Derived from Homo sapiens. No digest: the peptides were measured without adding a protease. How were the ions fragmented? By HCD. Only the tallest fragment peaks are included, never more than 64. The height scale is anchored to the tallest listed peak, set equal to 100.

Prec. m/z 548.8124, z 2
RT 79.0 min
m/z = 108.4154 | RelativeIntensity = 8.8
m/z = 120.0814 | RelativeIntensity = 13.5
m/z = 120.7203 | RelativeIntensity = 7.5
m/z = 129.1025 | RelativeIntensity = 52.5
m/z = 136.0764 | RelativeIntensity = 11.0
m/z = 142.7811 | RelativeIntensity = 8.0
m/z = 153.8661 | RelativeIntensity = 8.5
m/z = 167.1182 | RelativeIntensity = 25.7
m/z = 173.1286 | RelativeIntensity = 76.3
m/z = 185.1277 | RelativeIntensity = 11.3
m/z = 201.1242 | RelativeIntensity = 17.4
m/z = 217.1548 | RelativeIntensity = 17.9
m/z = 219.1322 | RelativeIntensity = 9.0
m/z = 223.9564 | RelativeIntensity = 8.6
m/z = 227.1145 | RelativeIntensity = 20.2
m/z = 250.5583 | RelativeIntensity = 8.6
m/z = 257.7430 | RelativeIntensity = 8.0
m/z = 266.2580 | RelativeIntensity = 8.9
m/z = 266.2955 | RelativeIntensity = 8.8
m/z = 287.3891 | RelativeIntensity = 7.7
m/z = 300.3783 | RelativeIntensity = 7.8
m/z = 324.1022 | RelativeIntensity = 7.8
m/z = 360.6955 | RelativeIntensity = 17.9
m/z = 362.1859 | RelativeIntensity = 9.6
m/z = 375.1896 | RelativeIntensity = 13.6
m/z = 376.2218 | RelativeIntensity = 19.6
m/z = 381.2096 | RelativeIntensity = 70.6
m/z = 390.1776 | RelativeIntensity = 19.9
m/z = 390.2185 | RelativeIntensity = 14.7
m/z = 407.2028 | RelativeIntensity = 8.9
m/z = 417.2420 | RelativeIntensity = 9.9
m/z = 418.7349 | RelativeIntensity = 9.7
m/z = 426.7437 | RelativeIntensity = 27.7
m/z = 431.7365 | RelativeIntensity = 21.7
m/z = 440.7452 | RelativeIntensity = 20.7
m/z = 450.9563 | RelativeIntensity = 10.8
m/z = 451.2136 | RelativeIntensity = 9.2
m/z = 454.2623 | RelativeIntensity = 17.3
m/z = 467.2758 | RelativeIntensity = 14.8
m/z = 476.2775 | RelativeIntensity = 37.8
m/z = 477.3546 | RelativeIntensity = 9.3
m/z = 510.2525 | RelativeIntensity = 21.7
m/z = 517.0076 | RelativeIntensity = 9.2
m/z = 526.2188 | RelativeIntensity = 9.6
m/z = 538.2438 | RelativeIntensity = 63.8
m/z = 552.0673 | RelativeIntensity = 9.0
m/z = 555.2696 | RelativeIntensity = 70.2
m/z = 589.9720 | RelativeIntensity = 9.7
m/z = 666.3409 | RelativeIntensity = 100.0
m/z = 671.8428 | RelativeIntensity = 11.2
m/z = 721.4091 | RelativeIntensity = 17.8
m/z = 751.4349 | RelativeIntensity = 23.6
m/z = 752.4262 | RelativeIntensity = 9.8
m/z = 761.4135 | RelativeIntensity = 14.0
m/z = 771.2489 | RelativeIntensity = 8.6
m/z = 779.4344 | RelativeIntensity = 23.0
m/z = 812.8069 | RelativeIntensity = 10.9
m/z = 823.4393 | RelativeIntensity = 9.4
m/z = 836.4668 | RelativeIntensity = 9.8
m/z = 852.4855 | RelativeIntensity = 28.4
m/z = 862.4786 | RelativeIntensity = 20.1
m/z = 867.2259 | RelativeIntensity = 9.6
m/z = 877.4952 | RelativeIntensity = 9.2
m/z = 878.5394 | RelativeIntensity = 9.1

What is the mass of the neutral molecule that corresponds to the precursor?
Using (m/z − 1.00728) × 2, the mass is 1095.610 Da.

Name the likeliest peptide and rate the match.
SRYMKLTVV
Certainty: fairly confident
Other possibilities: none found

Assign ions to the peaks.
666.34 = b5+ | 381.21 = b6-H2O++ | 538.24 = b4+ | 751.43 = a6+ | 779.43 = b6+ | 431.74 = b7-H2O++ | 510.25 = a4+ | 440.75 = b7++ | 227.11 = b2-NH3+ | 390.18 = b3-NH3+ | 217.15 = y2+ | 390.22 = b6++ | 761.41 = b6-H2O+ | 136.08 = Y immonium | 836.47 = y7-NH3+ | 418.73 = y7-NH3++ | 451.21 = internal-RYM | 407.20 = b3+

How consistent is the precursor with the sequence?
Referenced to the computed m/z of 548.8128, the error is -0.7 ppm.

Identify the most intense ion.
The ion at m/z 666.3409 is b5+, corresponding to the first 5 residues (SRYMK), charge 1+.

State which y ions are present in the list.
y2.